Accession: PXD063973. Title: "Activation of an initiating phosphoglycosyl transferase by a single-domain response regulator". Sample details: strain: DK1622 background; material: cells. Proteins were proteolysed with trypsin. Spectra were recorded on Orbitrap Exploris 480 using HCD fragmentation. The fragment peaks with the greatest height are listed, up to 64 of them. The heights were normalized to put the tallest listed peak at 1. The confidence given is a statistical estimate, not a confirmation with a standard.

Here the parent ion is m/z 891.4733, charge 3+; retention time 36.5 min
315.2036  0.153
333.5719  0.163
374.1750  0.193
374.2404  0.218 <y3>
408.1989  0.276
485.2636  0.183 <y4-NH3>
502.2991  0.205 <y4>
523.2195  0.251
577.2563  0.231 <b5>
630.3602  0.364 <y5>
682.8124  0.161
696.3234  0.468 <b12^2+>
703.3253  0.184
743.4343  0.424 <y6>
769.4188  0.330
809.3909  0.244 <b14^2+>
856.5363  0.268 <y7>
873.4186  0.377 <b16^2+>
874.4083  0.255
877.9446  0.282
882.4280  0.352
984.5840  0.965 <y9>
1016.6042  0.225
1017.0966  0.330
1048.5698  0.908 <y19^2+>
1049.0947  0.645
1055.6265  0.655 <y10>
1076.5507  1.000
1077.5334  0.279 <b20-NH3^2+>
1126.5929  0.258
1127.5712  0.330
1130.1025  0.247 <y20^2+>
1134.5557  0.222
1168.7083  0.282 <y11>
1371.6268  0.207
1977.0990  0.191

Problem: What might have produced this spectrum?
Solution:
#1 VADQYPM[Oxidation]ADRDLLLAGALLQQVQK, 99%

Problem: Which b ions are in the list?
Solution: b5, b12, b14 and b16.

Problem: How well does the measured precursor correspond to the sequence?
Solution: Calculated m/z: 891.4741; error: -0.8 ppm.

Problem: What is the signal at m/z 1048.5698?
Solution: m/z 1048.5698 represents y19^2+, namely the last 19 residues (PMADRDLLLAGALLQQVQK), charge 2+.